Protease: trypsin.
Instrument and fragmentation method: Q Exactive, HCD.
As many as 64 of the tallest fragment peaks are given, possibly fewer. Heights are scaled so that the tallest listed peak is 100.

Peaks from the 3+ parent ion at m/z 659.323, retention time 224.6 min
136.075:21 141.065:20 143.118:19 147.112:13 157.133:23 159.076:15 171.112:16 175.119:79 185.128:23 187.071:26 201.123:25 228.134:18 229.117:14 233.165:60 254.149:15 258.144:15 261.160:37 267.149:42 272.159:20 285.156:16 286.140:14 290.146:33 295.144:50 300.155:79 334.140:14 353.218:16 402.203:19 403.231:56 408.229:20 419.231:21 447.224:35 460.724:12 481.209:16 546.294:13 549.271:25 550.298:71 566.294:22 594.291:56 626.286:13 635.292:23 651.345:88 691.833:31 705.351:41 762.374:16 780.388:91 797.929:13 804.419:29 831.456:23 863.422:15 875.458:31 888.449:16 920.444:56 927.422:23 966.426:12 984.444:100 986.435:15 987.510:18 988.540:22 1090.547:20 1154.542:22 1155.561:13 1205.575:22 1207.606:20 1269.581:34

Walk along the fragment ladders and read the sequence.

Neutral mass 1974.947 Da (precursor m/z 659.323, 3+).

y series, reading in from the C-terminus, initial value water plus a proton (19.018):
y1 175.119: +156.101 = R
y2 290.146: +115.027 = D
y3 403.231: +113.085 = L/I
y4 550.298: +147.067 = F
y5 651.345: +101.047 = T
y6 780.388: +129.043 = E
y7 927.422: +147.034 = M(+15.99)
y8 984.444: +57.022 = G
y10 1154.542: +170.098 = a gap (could be A + V, or G + L/I, in either order)
y11 1269.581: +115.039 = a gap consistent with D
Last y ion to MH+: 706.37 = a gap, not read here

b series, N-terminal residue first, counted from a proton (1.007):
b 187.071: +186.064 = a gap (could be W, or A + D, or E + G, in either order)
b 300.155: +113.084 = L/I
b 447.224: +147.069 = F
b 594.291: +147.067 = F

Across the two ladders, b 594.291 to the complement of y 1269.581: 113.09 = L/I

Sequence with mass gaps: {186.064}LFFL{115.039}{170.098}GM(+15.99)ETFLDR. Mass does not tell L from I, so L stands for either.

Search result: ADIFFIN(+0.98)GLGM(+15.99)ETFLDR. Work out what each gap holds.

186.064 = AD (calculated 186.064)
115.039 = N(+0.98) (calculated 115.027)
170.098 = GL (calculated 170.106)
Its calculated mass is 1974.940 Da, and the precursor gives 1974.947.

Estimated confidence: 98%
Fragment ions: y1 (175.119), y2 (290.146), y3 (403.231), y4 (550.298), y5 (651.345), y6 (780.388), y7 (927.422), y8 (984.444), y9++ (549.271), y10 (1154.542), y11 (1269.581), y11++ (635.292), y12++ (691.833), b2 (187.071), b3 (300.155), b4 (447.224), b5 (594.291), y6-H2O (762.374), y7-CH4SO (863.422), y8-CH4SO (920.444), y8-H2O (966.426), y10-CH4SO (1090.547), y11-CH4SO (1205.575), y11-H2O++ (626.286), a2 (159.076), a3 (272.159), a4 (419.231), a5 (566.294), GL-CO internal (143.118), GL internal (171.112), DI-CO internal (201.123), GLG internal (228.134), DI internal (229.117), IF-CO internal (233.165), IF internal (261.160), FF-CO internal (267.149), IN(+0.98)G internal (286.140), FF internal (295.144), IFF internal (408.229)